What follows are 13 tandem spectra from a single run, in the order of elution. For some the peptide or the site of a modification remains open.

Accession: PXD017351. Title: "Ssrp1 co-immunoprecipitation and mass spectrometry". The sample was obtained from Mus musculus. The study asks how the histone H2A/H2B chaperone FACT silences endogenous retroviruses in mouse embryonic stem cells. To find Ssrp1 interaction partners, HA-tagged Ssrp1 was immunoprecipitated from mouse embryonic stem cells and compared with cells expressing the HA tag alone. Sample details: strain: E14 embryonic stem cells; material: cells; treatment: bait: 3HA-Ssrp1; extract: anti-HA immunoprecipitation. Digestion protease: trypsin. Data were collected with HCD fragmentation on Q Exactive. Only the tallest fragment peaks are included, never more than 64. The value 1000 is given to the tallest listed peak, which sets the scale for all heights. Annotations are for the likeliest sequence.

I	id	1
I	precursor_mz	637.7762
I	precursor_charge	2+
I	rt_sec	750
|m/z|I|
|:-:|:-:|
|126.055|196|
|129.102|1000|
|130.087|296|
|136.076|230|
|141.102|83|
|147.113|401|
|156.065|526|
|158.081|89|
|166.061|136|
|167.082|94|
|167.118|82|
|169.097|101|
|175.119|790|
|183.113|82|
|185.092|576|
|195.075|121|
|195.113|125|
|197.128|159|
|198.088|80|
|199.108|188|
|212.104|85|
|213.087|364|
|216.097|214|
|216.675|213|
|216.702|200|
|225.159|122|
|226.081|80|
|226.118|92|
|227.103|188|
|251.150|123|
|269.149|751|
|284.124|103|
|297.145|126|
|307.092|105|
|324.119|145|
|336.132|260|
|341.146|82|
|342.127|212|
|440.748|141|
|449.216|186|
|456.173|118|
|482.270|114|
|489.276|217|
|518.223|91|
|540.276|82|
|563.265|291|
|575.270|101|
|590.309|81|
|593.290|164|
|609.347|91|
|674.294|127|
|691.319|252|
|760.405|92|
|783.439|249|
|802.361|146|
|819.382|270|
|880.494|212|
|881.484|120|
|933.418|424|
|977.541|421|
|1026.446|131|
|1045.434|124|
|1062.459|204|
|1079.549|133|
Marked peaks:
* 175.12 = y1
* 336.13 = y2
* 449.22 = y3
* 563.27 = y4
* 691.32 = y5
* 819.38 = y6
* 933.42 = y7
* 1062.46 = y8
* 213.09 = b2
* 342.13 = b3
* 456.17 = b4
* 674.29 = y5-NH3
* 802.36 = y6-NH3
* 1045.43 = y8-NH3
* 195.08 = b2-H2O
* 324.12 = b3-H2O
* 185.09 = a2
* 341.15 = int. PEN
Call: DPENQQNLC[+58.0055]R
Probability: 90%
Protein match: single-stranded DNA cytosine deaminase (Apobec3, B9ZZS2)
Position in protein: 136-145
Protein's organism: Mus musculus

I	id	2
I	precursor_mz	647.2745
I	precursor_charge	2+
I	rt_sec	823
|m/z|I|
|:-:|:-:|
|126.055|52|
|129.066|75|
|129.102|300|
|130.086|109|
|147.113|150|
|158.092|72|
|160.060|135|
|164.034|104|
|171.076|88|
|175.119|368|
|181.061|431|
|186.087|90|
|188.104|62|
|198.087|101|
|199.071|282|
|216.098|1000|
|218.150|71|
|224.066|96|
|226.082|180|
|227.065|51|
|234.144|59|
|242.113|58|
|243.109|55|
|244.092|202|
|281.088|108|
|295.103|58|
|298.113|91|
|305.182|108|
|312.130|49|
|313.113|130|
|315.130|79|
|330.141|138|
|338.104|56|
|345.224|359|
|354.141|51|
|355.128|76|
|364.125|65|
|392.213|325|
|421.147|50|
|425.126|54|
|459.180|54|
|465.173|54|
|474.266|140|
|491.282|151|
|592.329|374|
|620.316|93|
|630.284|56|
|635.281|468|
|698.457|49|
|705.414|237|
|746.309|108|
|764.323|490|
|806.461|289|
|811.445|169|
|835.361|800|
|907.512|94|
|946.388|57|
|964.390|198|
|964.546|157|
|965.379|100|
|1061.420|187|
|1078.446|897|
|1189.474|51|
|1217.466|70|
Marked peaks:
* 175.12 = y1
* 345.22 = y3
* 474.27 = y4
* 635.28 = y5
* 764.32 = y6
* 835.36 = y7
* 1078.45 = y9
* 216.10 = b2
* 330.14 = b3
* 459.18 = b4
* 158.09 = y1-NH3
* 746.31 = y6-H2O
* 946.39 = y8-H2O
* 1061.42 = y9-NH3
* 1189.47 = y10-NH3
* 198.09 = b2-H2O
* 199.07 = b2-NH3
* 312.13 = b3-H2O
* 313.11 = b3-NH3
* 188.10 = a2
* 226.08 = int. NE-H2O
* 243.11 = int. QN
* 244.09 = int. NE
* 315.13 = int. NEA
Call: SQNEAEC[+58.0055]EGLR
Probability: 90%
Protein match: Protein regulator of cytokinesis 1 (Prc1, Q99K43)
Position in protein: 230-240
Protein's organism: Mus musculus

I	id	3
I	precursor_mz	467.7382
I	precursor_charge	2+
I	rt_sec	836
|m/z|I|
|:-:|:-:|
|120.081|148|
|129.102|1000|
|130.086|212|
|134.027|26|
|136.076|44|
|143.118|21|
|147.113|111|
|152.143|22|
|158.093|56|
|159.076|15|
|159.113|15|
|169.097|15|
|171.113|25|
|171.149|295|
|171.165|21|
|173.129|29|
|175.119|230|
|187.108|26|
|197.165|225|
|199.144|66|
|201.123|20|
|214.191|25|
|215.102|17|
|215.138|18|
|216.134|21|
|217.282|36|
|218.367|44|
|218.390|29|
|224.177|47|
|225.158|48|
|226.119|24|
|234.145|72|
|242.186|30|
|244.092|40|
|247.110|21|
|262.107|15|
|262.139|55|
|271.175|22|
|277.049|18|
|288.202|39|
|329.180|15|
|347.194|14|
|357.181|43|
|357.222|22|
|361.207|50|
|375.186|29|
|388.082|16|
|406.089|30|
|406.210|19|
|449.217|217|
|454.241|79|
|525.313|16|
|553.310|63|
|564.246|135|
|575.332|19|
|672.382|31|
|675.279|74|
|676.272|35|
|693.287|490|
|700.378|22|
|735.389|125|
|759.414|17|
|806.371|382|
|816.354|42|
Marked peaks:
* 175.12 = y1
* 288.20 = y2
* 449.22 = y3
* 564.25 = y4
* 693.29 = y5
* 806.37 = y6
* 242.19 = b2
* 158.09 = y1-NH3
* 271.18 = y2-NH3
* 675.28 = y5-H2O
* 224.18 = b2-H2O
* 225.16 = b2-NH3
* 214.19 = a2
* 388.08 = int. EDC[+58.0055]-H2O
* 406.09 = int. EDC[+58.0055]
Call: KIEDC[+58.0055]IR
Probability: 90%
Protein match: Poly [ADP-ribose] polymerase 2 (Parp2, O88554)
Position in protein: 260-266
Protein's organism: Mus musculus

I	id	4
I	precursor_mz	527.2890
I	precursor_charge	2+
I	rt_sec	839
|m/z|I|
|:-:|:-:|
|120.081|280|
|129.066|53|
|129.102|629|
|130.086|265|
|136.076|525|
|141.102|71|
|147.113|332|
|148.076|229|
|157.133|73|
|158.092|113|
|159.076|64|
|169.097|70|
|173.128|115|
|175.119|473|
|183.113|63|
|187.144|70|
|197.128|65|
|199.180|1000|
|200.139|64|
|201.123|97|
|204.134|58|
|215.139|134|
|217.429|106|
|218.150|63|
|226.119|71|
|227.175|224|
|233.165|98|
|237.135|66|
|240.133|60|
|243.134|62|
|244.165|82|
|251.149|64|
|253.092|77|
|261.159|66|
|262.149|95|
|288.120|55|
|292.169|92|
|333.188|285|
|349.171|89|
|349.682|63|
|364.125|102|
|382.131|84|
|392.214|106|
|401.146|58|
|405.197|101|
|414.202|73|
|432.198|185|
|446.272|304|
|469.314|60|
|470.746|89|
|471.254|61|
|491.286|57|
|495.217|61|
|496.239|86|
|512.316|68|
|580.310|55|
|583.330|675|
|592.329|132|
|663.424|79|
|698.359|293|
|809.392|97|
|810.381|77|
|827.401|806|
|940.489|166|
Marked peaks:
* 175.12 = y1
* 262.15 = y2
* 333.19 = y3
* 446.27 = y4
* 583.33 = y5
* 292.17 = y5^2+
* 698.36 = y6
* 349.68 = y6^2+
* 827.40 = y7
* 414.20 = y7^2+
* 940.49 = y8
* 470.75 = y8^2+
* 227.18 = b2
* 158.09 = y1-NH3
* 809.39 = y7-H2O
* 405.20 = y7-H2O^2+
* 199.18 = a2
* 159.08 = int. AS
* 215.14 = int. IE-CO
* 243.13 = int. IE
* 251.15 = int. HL
* 253.09 = int. DH
* 495.22 = int. IEDH
Call: IIEDHLASR
Probability: 99%
Calculated mass: 1052.5615 Da
Protein match: Histone PARylation factor 1 (Hpf1, Q8CFE2)
Position in protein: 328-336
Protein's organism: Mus musculus
Order taken from the database: none

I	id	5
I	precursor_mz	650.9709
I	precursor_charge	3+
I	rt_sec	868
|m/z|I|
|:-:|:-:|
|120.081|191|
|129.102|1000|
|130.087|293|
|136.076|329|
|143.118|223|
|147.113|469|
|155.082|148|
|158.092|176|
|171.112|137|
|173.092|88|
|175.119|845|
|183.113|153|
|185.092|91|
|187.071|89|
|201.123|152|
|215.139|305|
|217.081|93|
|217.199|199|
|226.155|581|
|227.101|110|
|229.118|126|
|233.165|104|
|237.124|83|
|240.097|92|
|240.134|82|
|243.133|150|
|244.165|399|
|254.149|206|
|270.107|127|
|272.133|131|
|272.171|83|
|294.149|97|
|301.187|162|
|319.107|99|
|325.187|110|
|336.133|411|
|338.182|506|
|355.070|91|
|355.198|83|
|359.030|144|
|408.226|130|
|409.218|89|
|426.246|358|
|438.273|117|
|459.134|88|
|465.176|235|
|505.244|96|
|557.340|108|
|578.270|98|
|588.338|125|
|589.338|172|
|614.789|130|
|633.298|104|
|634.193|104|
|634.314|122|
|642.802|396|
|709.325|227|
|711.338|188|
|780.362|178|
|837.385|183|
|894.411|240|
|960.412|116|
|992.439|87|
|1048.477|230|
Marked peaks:
* 147.11 = y1
* 294.15 = y2
* 578.27 = y4
* 992.44 = y8
* 243.13 = b2
* 129.10 = y1-H2O
* 130.09 = y1-NH3
* 215.14 = a2
* 120.08 = imm(F)
Call: LEQM(ox)PSKEDAVEHFM(ox)K
Probability: 90%
Calculated mass: 1949.8863 Da
Protein match: Poly [ADP-ribose] polymerase (Parp1, Q921K2)
Position in protein: 601-616
Protein's organism: Mus musculus
Order taken from the database: L1-E2, Q3-E8, D9-E12, H13-F14

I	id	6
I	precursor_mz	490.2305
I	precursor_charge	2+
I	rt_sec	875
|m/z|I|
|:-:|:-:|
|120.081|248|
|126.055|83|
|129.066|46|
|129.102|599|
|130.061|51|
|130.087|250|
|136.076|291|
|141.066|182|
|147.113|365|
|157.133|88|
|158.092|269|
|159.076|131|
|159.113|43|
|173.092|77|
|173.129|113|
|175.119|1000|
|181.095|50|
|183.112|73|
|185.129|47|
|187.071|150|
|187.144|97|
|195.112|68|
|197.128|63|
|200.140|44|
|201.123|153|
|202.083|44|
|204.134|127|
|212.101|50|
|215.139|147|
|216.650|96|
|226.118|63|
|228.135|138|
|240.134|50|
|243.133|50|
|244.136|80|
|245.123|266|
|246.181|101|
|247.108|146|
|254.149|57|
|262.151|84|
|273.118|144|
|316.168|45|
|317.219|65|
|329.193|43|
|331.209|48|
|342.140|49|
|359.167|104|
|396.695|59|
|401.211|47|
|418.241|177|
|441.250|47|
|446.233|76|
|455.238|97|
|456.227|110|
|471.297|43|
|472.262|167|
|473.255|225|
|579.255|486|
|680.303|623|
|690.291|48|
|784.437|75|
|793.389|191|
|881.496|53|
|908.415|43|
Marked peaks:
* 175.12 = y1
* 331.21 = y3
* 418.24 = y4
* 579.26 = y5
* 680.30 = y6
* 793.39 = y7
* 908.42 = y8
* 187.07 = b2
* 158.09 = y1-NH3
* 401.21 = y4-NH3
* 159.08 = a2
Call: ADLTC[+58.0055]SGVR
Probability: 90%
Protein match: Box C/D snoRNA protein 1 (Znhit6, Q3UFB2)
Position in protein: 241-249
Protein's organism: Mus musculus

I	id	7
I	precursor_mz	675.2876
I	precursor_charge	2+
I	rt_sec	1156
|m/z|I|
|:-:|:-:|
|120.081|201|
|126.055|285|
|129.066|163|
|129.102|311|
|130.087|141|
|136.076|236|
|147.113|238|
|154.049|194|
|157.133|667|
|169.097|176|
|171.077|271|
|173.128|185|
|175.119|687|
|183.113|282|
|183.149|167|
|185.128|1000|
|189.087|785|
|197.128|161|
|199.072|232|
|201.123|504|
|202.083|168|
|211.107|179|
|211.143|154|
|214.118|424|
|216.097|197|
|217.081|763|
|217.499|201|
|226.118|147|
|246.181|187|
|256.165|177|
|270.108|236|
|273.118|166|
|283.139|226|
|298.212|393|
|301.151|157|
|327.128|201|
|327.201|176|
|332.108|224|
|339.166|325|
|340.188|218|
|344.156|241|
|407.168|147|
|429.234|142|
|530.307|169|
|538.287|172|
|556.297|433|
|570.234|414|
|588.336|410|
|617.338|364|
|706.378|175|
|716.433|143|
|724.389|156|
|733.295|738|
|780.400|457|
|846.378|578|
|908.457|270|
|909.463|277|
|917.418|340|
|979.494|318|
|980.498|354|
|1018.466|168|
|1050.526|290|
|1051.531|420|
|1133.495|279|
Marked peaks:
* 175.12 = y1
* 407.17 = y3
* 570.23 = y4
* 733.30 = y5
* 846.38 = y6
* 917.42 = y7
* 1018.47 = y8
* 1133.50 = y9
* 217.08 = b2
* 332.11 = b3
* 199.07 = b2-H2O
* 189.09 = a2
* 136.08 = imm(Y)
Call: SEDTALYYC[+58.0055]AR
Probability: 45%
Runners-up: SEDTAIYYC[+58.0055]AR (confidence 45%)
Leucine and isoleucine cannot be told apart here.
Apparently also in the isolation window: ALIAAQYSGAQVR [z=2] - b2 185.13, b3 298.21, y5 530.31, y6 617.34, y7 780.40, y8 908.46, y9 979.49, y10 1050.53

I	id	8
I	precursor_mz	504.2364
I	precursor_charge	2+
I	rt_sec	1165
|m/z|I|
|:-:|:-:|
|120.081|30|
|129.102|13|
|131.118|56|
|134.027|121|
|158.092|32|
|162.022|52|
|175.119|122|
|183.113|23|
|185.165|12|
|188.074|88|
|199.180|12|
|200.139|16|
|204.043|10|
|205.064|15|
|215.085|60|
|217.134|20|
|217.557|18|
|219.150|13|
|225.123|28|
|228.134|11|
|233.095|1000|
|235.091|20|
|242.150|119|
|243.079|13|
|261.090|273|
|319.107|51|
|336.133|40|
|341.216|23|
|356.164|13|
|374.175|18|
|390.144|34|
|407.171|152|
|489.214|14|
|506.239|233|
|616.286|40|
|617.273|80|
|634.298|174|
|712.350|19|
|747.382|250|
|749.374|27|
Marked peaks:
* 175.12 = y1
* 336.13 = y2
* 407.17 = y3
* 506.24 = y4
* 634.30 = y5
* 747.38 = y6
* 261.09 = b2
* 374.18 = b3
* 158.09 = y1-NH3
* 319.11 = y2-NH3
* 390.14 = y3-NH3
* 489.21 = y4-NH3
* 617.27 = y5-NH3
* 243.08 = b2-H2O
* 356.16 = b3-H2O
* 134.03 = a1
* 233.10 = a2
* 200.14 = int. QV-CO
* 228.13 = int. QV
* 242.15 = int. LQ
* 341.22 = int. VLQ
Call: C[+58.0055]VLQVAC[+58.0055]R
Probability: 90%
Protein match: Serine/threonine-protein kinase VRK3 (Vrk3, Q8K3G5)
Position in protein: 261-268
Protein's organism: Mus musculus

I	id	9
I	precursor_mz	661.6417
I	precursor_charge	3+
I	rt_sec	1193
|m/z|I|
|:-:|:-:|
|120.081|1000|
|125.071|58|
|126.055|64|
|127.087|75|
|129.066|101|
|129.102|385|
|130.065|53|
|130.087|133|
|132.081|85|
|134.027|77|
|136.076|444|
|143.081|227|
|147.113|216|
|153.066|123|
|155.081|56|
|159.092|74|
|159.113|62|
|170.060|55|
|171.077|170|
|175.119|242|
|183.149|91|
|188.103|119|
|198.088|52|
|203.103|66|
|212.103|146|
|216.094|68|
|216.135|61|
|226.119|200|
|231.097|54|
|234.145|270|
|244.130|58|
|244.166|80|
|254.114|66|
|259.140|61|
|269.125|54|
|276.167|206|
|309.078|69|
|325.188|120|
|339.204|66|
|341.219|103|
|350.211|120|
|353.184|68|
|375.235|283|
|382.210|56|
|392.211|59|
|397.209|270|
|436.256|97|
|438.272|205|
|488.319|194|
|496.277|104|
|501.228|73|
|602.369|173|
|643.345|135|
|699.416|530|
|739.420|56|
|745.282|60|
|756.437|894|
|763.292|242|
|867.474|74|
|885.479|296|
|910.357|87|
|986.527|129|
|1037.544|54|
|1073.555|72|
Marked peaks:
* 175.12 = y1
* 276.17 = y2
* 375.24 = y3
* 488.32 = y4
* 699.42 = y6
* 350.21 = y6^2+
* 756.44 = y7
* 885.48 = y8
* 986.53 = y9
* 1073.56 = y10
* 143.08 = b2
* 501.23 = b5
* 763.29 = b7
* 910.36 = b8
* 259.14 = y2-NH3
* 867.47 = y8-H2O
* 125.07 = b2-H2O
* 745.28 = b7-H2O
* 127.09 = int. GP-CO
* 155.08 = int. GP
* 203.10 = int. TE-CO
* 212.10 = int. PN
* 216.14 = int. DK-CO
* 231.10 = int. TE
* 244.13 = int. DK
* 269.13 = int. GPN
* 325.19 = int. PNL
* 382.21 = int. GPNL
* 120.08 = imm(F)
Call: AADKDTC[+58.0055]FSTEGPNLVTR
Probability: 90%
Protein match: Albumin (Alb, P07724)
Position in protein: 585-602
Protein's organism: Mus musculus

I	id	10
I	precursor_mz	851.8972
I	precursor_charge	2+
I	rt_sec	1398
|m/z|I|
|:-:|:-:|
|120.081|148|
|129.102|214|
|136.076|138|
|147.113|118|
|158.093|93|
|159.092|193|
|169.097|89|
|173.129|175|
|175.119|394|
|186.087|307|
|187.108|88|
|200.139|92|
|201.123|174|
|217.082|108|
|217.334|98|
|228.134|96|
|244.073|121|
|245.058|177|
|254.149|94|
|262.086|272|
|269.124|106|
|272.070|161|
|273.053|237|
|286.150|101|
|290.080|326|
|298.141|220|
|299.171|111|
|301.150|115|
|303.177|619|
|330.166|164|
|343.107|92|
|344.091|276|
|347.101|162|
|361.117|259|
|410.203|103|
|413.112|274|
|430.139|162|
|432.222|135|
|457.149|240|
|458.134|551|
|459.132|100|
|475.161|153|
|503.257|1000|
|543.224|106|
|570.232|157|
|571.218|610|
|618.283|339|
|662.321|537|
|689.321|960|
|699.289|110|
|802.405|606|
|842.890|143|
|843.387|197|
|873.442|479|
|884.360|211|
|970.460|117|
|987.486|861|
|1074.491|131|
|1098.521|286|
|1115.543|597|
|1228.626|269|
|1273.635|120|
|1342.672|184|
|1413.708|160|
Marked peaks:
* 175.12 = y1
* 303.18 = y2
* 432.22 = y3
* 503.26 = y4
* 618.28 = y5
* 689.32 = y6
* 802.41 = y7
* 873.44 = y8
* 987.49 = y9
* 1115.54 = y10
* 1228.63 = y11
* 1342.67 = y12
* 1413.71 = y13
* 290.08 = b2
* 361.12 = b3
* 475.16 = b4
* 158.09 = y1-NH3
* 286.15 = y2-NH3
* 970.46 = y9-NH3
* 1098.52 = y10-NH3
* 272.07 = b2-H2O
* 273.05 = b2-NH3
* 343.11 = b3-H2O
* 344.09 = b3-NH3
* 457.15 = b4-H2O
* 458.13 = b4-NH3
* 570.23 = b5-H2O
* 571.22 = b5-NH3
* 884.36 = b8-NH3
* 262.09 = a2
* 842.89 = prec-H2O^2+
* 843.39 = prec-NH3^2+
* 186.09 = int. AN
* 200.14 = int. NL-CO
* 228.13 = int. NL
* 299.17 = int. ANL
* 347.10 = int. C[+58.0055]AN
Call: QC[+58.0055]ANLQNAIADAEQR
Probability: 90%
Protein match: Keratin, type II cytoskeletal 5 (KRT5, P13647)
Position in protein: 406-420
Protein's organism: Homo sapiens

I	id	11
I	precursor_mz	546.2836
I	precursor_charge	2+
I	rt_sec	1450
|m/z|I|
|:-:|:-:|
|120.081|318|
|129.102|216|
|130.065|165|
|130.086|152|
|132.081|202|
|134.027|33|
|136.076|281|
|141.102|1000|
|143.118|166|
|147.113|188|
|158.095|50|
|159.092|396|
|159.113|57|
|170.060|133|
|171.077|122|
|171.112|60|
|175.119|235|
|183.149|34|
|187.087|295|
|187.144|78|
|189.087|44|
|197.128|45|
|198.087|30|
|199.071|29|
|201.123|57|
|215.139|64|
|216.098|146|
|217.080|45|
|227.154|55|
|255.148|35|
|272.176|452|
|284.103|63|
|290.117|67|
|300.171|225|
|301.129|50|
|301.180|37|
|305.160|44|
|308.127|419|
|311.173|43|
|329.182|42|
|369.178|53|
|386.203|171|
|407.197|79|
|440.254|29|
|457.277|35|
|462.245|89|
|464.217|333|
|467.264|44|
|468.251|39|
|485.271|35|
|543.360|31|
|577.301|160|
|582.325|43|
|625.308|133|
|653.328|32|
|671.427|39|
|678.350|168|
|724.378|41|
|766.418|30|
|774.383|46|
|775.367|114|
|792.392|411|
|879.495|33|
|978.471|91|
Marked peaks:
* 147.11 = y1
* 308.13 = y2
* 407.20 = y3
* 464.22 = y4
* 577.30 = y5
* 678.35 = y6
* 792.39 = y7
* 978.47 = y8
* 300.17 = b2
* 129.10 = y1-H2O
* 130.09 = y1-NH3
* 290.12 = y2-H2O
* 774.38 = y7-H2O
* 775.37 = y7-NH3
* 766.42 = b7-H2O
* 272.18 = a2
* 311.17 = int. NTL-H2O
* 329.18 = int. NTL
* 386.20 = int. NTLG
* 159.09 = imm(W)
Call: LWNTLGVC[+58.0055]K
Probability: 90%
Protein match: Small ribosomal subunit protein RACK1 (Rack1, P68040)
Position in protein: 131-139
Protein's organism: Mus musculus

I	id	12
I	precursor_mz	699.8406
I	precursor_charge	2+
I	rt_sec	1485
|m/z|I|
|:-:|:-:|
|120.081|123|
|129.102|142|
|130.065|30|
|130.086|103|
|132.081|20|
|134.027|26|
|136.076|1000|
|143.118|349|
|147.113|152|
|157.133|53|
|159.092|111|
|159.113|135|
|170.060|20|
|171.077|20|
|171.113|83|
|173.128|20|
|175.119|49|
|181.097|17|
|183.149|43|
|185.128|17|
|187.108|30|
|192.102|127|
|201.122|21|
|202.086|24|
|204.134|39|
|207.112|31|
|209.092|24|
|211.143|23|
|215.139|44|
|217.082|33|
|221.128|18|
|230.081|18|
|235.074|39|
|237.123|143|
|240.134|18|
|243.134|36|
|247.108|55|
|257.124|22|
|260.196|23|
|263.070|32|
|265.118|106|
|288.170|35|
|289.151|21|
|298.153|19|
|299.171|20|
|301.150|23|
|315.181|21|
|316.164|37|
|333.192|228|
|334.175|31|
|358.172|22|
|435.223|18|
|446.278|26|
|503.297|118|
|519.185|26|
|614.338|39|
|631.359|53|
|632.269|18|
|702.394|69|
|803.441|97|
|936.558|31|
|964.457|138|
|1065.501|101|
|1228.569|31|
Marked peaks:
* 147.11 = y1
* 333.19 = y2
* 446.28 = y3
* 503.30 = y4
* 631.36 = y5
* 702.39 = y6
* 803.44 = y7
* 964.46 = y8
* 1065.50 = y9
* 1228.57 = y10
* 171.11 = b2
* 334.18 = b3
* 435.22 = b4
* 129.10 = y1-H2O
* 130.09 = y1-NH3
* 315.18 = y2-H2O
* 316.16 = b3-H2O
* 143.12 = a2
* 235.07 = int. TC[+58.0055]-CO
* 237.12 = int. YT-CO
* 247.11 = int. YT-H2O
* 257.12 = int. AQG
* 263.07 = int. TC[+58.0055]
* 265.12 = int. YT
* 299.17 = int. QGI
* 301.15 = int. TAQ
* 358.17 = int. TAQG
* 136.08 = imm(Y)
* 159.09 = imm(W)
Call: GIYTC[+58.0055]TAQGIWK
Probability: 90%

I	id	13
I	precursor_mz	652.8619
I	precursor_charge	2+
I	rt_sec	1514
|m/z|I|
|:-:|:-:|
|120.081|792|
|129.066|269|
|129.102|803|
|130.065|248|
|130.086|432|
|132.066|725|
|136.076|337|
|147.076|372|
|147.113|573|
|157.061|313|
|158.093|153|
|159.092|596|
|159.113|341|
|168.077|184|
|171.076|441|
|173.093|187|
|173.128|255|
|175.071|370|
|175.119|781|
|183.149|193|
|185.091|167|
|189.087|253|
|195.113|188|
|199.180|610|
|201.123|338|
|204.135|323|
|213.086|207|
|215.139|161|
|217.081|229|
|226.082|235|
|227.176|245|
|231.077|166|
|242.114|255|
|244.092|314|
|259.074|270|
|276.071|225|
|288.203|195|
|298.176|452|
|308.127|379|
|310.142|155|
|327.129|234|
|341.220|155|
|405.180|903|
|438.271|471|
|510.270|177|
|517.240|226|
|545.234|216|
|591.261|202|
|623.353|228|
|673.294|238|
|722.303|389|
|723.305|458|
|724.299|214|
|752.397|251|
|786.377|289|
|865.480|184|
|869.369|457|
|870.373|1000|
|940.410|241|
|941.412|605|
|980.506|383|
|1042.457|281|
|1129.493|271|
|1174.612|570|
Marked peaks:
* 147.11 = y1
* 204.14 = y2
* 227.18 = b2
* 129.10 = y1-H2O
* 130.09 = y1-NH3
* 1174.61 = y11-NH3
* 199.18 = a2
Call: LLETC[+58.0055]SIALVGK
Probability: 90%
Protein match: CTP synthase 1 (Ctps1, P70698)
Position in protein: 295-306
Protein's organism: Mus musculus